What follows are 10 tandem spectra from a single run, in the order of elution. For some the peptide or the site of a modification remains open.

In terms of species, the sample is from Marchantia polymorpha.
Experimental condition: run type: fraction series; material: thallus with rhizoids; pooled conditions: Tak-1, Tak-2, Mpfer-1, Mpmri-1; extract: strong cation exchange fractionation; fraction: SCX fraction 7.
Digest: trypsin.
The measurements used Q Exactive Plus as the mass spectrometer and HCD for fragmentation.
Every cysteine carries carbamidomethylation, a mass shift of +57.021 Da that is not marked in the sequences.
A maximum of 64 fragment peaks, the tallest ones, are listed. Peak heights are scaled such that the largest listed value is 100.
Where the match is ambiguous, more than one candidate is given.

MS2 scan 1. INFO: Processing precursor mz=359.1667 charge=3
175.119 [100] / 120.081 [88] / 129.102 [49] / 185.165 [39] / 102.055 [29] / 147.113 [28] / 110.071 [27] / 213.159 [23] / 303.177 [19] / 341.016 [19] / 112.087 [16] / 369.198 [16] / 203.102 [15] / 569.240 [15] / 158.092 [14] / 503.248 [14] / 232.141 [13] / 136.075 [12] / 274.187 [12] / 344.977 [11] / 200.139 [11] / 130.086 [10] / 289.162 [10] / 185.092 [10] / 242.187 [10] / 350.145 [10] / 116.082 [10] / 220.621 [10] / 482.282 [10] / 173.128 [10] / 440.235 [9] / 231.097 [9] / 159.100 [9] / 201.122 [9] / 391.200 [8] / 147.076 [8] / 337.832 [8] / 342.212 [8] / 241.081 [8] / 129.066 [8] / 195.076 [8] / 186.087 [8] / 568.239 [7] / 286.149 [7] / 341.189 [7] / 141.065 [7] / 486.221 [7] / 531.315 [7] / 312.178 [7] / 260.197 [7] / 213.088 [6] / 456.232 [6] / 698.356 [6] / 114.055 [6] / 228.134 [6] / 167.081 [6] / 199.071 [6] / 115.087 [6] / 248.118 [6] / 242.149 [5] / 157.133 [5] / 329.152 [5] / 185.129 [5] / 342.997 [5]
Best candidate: TEM[Oxidation]SEIHGR (probable, 85%)
Modified residues: oxidation on M3
Monoisotopic mass: 1074.4764 Da
Error: +1.7 ppm
Explained intensity: 30%
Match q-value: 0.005
Species: Marchantia polymorpha
Annotation: immonium E (102.06) | immonium H (110.07) | immonium R-NH3 (112.09) | y1-NH3 (158.09) | y1 (175.12) | a2 (203.10) | b2-H2O (213.09) | b2 (231.10) | y2 (232.14) | precursor-CH4SO+++ (337.83) | y3 (369.20) | y4 (482.28) | y6 (698.36)

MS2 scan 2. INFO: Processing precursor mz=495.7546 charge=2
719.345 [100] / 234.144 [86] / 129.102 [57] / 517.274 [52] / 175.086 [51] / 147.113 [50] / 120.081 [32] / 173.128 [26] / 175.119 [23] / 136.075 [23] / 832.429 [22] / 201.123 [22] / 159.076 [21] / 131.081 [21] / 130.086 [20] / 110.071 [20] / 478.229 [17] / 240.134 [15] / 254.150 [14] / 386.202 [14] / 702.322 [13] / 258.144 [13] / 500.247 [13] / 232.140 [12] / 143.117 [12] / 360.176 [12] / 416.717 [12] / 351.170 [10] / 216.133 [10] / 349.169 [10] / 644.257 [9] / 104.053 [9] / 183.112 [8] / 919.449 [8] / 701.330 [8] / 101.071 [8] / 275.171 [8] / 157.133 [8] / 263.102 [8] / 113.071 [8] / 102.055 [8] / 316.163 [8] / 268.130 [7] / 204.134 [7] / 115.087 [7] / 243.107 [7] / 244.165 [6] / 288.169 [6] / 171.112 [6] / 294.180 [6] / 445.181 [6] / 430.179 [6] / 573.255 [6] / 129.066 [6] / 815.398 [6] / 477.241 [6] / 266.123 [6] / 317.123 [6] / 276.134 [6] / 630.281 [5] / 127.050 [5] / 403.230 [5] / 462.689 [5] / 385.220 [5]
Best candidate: ASIRDDWK (likely, 65%)
Annotation: y1-H2O (129.10) | y1-NH3 (130.09) | a2 (131.08) | y1 (147.11) | b2 (159.08) | a3 (244.17) | b3-H2O (254.15) | y2-NH3 (316.16) | y5-H2O++ (351.17) | y5++ (360.18) | internal IRD (385.22) | y6++ (416.72) | internal IRDD (500.25) | y5-H2O (701.33) | y5-NH3 (702.32) | y5 (719.35) | y6-NH3 (815.40) | y6 (832.43)

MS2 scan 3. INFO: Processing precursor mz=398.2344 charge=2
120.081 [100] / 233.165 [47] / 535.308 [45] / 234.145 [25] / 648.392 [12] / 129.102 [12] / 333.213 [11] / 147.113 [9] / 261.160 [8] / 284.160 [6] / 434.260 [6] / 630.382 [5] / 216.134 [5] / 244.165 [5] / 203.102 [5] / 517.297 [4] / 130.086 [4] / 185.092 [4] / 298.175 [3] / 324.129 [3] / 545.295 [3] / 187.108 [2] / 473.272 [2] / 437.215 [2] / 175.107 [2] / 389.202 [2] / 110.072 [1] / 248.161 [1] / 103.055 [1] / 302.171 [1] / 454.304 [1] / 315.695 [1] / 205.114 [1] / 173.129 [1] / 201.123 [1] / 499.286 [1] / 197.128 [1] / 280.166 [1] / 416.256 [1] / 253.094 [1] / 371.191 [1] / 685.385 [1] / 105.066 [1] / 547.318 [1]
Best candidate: FLTTVSK (confident, 98%)
Modified residues: none
Monoisotopic mass: 794.4538 Da
Error: +0.6 ppm
Explained intensity: 90%
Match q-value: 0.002
Annotation: immonium F (120.08) | y1-H2O (129.10) | y1-NH3 (130.09) | y1 (147.11) | internal TV-CO (173.13) | internal TT-CO (175.11) | internal TT-H2O (185.09) | internal VS (187.11) | internal TV (201.12) | internal TT (203.10) | y2-H2O (216.13) | a2 (233.17) | y2 (234.15) | b2 (261.16) | internal TTV-H2O (284.16) | internal TTV (302.17) | y6-H2O++ (315.70) | y3 (333.21) | internal TTVS (389.20) | y4 (434.26) | y5-H2O (517.30) | y5 (535.31) | y6-H2O (630.38) | y6 (648.39)
Probably mixed in: HDAIASGSPLPK [z=3] - y2 (244.17) | b2 (253.09) | b3 (324.13) | b4 (437.22) | y4 (454.30) | y7 (685.39)

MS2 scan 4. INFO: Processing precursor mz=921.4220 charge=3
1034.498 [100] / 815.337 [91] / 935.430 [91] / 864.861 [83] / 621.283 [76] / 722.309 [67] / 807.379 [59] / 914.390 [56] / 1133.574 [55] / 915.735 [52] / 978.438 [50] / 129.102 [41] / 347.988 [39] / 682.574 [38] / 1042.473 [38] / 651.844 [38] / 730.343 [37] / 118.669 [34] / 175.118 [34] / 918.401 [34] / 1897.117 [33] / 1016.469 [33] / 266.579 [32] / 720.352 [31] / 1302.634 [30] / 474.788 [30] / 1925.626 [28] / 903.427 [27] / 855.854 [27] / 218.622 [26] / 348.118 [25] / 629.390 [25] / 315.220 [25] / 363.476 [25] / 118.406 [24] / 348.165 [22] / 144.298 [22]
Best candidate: KRNDEGENVGNDDGEVVQSVSNGSEK (probable, 90%)
Modified residues: none
Monoisotopic mass: 2761.2387 Da
Error: +2.0 ppm
Explained intensity: 59%
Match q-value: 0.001
Annotation: y1-H2O (129.10) | y6 (621.28) | y7 (720.35) | b13++ (722.31) | y8 (807.38) | b15++ (815.34) | b16-H2O++ (855.85) | b16++ (864.86) | precursor-NH3+++ (915.74) | y9-NH3 (918.40) | y9 (935.43) | b18++ (978.44) | y10 (1034.50) | b9 (1042.47) | y11 (1133.57) | y13-NH3 (1302.63)

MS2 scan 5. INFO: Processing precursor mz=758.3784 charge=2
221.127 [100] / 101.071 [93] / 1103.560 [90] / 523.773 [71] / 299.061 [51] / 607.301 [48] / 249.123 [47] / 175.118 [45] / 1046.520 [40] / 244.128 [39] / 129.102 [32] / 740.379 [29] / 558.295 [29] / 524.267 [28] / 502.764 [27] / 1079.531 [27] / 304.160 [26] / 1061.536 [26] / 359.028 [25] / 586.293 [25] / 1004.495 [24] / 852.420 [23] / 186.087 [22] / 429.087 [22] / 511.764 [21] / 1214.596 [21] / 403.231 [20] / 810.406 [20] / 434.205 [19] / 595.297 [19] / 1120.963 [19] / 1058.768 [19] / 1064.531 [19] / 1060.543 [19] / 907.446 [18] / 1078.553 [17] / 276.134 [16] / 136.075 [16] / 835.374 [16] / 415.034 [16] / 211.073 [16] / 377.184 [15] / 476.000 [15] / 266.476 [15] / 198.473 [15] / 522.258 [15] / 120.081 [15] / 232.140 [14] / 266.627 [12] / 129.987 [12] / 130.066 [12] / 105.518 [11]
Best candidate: none found

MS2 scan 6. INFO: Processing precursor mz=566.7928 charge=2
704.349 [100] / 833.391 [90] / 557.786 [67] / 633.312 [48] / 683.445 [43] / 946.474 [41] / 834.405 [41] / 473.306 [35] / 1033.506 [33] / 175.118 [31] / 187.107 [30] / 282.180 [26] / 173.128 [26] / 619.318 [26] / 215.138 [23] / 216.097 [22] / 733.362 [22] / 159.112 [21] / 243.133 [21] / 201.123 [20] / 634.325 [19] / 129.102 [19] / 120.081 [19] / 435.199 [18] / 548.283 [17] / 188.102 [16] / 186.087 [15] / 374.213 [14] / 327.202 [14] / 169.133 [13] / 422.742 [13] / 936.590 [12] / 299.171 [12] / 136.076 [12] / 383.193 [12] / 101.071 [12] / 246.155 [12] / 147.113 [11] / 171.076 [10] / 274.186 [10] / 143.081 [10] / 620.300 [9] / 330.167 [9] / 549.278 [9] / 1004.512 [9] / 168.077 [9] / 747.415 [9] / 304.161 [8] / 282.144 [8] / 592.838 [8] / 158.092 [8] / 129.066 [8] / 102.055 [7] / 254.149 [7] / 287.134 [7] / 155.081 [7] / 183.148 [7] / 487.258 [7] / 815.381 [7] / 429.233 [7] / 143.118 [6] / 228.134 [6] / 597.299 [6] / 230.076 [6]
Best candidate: QGLTNALMER (confident, 99%)
Modified residues: none
Monoisotopic mass: 1131.5706 Da
Error: +0.4 ppm
Explained intensity: 27%
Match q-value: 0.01
Annotation: a1 (101.07) | immonium E (102.06) | a2 (158.09) | b2-H2O (168.08) | y1 (175.12) | b2 (186.09) | b3-NH3 (282.14) | y2-NH3 (287.13) | b3 (299.17) | y2 (304.16) | b4-NH3 (383.19) | y3 (435.20) | y4 (548.28) | precursor-H2O++ (557.79) | y5 (619.32) | y6 (733.36) | y7 (834.41) | y9 (1004.51)

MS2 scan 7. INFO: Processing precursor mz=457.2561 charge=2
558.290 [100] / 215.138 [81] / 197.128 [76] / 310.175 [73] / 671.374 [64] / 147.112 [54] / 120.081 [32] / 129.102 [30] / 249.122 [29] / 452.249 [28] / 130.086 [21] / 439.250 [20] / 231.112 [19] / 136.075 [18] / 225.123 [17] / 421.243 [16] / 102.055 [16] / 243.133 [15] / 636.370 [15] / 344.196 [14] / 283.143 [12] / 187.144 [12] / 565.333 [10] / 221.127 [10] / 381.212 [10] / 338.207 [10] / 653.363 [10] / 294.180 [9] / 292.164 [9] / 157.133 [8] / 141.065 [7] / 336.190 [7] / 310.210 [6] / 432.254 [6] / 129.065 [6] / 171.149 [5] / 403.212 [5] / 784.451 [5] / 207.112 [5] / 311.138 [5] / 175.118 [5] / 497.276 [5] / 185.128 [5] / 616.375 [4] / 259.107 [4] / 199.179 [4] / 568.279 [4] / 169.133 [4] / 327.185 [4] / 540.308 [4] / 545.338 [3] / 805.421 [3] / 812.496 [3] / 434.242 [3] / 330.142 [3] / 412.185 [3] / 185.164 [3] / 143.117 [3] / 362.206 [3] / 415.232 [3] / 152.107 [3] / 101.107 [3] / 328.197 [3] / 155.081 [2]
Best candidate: ELLTFYK (probable, 90%)
Modified residues: none
Monoisotopic mass: 912.4957 Da
Error: +2.2 ppm
Explained intensity: 70%
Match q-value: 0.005
Annotation: immonium K (101.11) | a1 (102.06) | immonium F (120.08) | y1-H2O (129.10) | y1-NH3 (130.09) | immonium Y (136.08) | y1 (147.11) | a2 (215.14) | internal TF-CO (221.13) | b2-H2O (225.12) | internal TF-H2O (231.11) | b2 (243.13) | internal TF (249.12) | internal FY-CO (283.14) | y2-H2O (292.16) | y2 (310.18) | internal FY (311.14) | y5-H2O++ (327.19) | y5++ (336.19) | b3-H2O (338.21) | internal LTF-H2O (344.20) | internal LTF (362.21) | internal TFY (412.19) | b4-H2O (439.25) | y4 (558.29) | y5-H2O (653.36) | y5 (671.37) | y6 (784.45)
Probably mixed in: VVGTQAPVALGSLR [z=3] - y1 (175.12) | y4 (432.25) | y5 (545.34) | y6 (616.38) | y8 (812.50)

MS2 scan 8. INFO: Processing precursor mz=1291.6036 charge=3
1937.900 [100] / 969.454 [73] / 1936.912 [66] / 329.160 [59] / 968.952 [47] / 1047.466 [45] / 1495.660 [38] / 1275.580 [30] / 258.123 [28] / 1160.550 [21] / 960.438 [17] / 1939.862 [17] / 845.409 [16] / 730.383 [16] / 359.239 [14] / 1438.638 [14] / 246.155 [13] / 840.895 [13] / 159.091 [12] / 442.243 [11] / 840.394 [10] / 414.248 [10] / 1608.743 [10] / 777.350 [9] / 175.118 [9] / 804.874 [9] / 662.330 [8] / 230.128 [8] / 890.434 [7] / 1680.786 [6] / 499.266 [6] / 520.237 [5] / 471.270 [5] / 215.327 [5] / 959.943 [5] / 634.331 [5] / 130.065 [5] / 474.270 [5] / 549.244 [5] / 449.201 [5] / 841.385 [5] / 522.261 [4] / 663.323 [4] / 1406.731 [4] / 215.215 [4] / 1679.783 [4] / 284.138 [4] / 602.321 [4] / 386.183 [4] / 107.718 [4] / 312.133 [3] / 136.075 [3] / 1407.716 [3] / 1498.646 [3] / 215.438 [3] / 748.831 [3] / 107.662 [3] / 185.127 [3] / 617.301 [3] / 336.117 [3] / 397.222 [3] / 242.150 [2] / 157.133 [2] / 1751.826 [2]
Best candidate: no reliable match

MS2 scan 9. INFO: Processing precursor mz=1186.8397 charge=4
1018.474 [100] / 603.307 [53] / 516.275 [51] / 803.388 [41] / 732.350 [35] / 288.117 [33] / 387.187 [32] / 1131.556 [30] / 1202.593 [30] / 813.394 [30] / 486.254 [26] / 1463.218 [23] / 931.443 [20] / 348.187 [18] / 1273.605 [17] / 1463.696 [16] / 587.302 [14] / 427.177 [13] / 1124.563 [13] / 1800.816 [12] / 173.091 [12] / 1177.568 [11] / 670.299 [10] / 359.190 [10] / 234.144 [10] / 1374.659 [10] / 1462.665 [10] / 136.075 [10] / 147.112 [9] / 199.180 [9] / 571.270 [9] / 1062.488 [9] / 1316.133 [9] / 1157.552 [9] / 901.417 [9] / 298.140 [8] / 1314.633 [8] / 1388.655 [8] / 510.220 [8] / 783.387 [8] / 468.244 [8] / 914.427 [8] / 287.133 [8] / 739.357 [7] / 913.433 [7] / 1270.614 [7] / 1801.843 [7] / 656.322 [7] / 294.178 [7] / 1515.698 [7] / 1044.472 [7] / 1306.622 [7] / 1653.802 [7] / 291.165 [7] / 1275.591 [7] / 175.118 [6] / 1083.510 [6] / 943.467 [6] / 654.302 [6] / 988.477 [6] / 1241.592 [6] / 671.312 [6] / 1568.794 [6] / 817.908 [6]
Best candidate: unassigned

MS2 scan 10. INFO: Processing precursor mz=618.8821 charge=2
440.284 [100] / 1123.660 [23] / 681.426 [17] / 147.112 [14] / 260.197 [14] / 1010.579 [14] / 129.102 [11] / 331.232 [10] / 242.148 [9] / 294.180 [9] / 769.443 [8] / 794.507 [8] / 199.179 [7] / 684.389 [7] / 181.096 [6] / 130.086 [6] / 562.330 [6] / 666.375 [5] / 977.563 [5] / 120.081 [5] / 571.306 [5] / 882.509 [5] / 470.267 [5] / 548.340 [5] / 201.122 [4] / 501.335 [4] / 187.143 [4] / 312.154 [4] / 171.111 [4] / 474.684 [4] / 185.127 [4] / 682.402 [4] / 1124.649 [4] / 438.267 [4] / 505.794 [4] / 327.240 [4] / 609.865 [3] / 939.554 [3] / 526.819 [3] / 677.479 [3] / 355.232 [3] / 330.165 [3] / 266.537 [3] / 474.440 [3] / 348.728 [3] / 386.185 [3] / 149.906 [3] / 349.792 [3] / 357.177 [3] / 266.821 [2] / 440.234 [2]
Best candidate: not identified